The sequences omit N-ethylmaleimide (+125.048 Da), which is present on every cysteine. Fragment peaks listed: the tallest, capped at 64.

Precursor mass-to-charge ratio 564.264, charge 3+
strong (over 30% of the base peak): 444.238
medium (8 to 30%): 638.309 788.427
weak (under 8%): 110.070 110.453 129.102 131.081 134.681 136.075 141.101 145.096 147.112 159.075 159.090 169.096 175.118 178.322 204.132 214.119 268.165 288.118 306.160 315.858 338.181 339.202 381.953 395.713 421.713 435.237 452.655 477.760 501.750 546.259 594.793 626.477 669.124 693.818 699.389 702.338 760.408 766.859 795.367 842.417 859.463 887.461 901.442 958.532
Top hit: TGEQSWDPPTSSSRR - secure, 99%
PTMs: none
Formula: C69H107N23O27
Calculated monoisotopic mass: 1689.7707 Da
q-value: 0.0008
Peak assignments:
a2: 131.08
b2: 159.08
immonium W: 159.09
y1: 175.12
b3: 288.12
y6-H2O++: 338.18
y7++: 395.71
y8-H2O++: 435.24
y8++: 444.24
y9++: 501.75
y10++: 594.79
y11++: 638.31
y12-NH3++: 693.82
y12++: 702.34
y13++: 766.86
y14++: 795.37
y8: 887.46

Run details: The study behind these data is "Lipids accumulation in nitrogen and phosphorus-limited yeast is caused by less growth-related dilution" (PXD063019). The study's record names Yarrowia lipolytica and Rhodotorula toruloides. Recorded for this sample: strain: IFO0880; material: cells; method: label-free data-dependent acquisition, Orbitrap Fusion Lumos. Digestion protease: trypsin. Ions fragmented via HCD.